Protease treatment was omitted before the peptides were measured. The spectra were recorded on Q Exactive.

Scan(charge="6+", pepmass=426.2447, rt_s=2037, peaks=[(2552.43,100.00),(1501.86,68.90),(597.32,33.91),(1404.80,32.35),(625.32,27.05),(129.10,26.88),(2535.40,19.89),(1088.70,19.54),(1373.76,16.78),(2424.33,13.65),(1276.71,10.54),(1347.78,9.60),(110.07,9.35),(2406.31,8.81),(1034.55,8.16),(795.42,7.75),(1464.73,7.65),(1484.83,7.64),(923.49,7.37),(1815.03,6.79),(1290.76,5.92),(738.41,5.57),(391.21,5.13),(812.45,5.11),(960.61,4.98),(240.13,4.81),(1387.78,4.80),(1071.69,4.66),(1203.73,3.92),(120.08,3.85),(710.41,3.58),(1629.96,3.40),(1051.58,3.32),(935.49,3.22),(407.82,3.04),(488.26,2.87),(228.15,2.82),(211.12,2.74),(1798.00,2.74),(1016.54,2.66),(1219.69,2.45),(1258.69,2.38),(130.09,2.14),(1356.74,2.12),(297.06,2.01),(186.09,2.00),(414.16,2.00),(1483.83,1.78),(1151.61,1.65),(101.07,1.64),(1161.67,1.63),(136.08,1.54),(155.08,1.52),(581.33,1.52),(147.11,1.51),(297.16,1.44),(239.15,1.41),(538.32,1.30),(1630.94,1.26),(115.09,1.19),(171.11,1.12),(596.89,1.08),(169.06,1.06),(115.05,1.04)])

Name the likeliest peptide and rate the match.
1. ARYPHLGQKPGGSDFLRKRLQK, almost certain

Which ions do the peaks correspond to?
2552.43: precursor
1501.86: y13
597.32: a5
1404.80: y12
625.32: b5
129.10: y1-H2O
1088.70: y8
1276.71: precursor^2+
1347.78: y11
110.07: H immonium
2406.31: b21
1034.55: b9-NH3
795.42: b7
1464.73: b14
1484.83: y13-NH3
923.49: b8
1815.03: y16
1290.76: y10
738.41: b6
391.21: b3
1387.78: y12-NH3
1071.69: y8-NH3
1203.73: y9
120.08: F immonium
1629.96: y14
1051.58: b9
488.26: b4
228.15: b2
211.12: b2-NH3
1798.00: y16-NH3
130.09: y1-NH3
186.09: internal GQ
414.16: internal PGGSD
136.08: Y immonium
155.08: internal PG
147.11: y1
171.11: internal LG
115.05: internal GG

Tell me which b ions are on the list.
b2, b3, b4, b5, b6, b7, b8, b9, b14 and b21.